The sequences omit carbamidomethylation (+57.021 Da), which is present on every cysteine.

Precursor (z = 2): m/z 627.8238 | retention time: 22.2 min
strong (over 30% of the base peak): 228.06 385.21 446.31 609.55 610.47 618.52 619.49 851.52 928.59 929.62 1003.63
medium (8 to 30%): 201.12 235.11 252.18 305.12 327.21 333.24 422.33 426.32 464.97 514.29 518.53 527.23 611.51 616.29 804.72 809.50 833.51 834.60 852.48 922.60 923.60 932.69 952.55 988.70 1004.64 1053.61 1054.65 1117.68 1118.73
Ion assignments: y2 333.24, y3 446.31, y6 833.51, y7 932.69, y8 1003.63, y9 1117.68, b2 252.18, b4 422.33, b7 809.50, b8 922.60, b2-NH3 235.11, b3-H2O 305.12, parent-H2O 2+ 618.52, y6 iso1 834.60, b8 iso1 923.60, y8 iso1 1004.64, y9 iso1 1118.73
Likeliest peptide: HNAVMQQLWK, confident, 99%
PTMs: none
Theoretical neutral mass: 1253.6339 Da
Matched intensity: 34%
Bond coverage: 6 of 9
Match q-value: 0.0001
Observed mass: 1253.633 Da

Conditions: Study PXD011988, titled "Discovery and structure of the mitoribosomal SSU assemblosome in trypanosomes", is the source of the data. The origin of the sample is Trypanosoma brucei brucei TREU927. Affinity-purified small subunit assembly intermediate of the Trypanosoma brucei mitochondrial ribosome was analysed by LC-MS/MS to inventory mitoribosomal proteins and maturation factors. The inventory supported a cryo-EM structure. No comparison groups are designed. Recorded for this sample: strain: TREU927; material: affinity-purified mitoribosomal small subunit assembly intermediate. Protease used: trypsin. Instrument used: LTQ Orbitrap Elite. Fragments were measured at unit resolution, so match them within 0.5 m/z.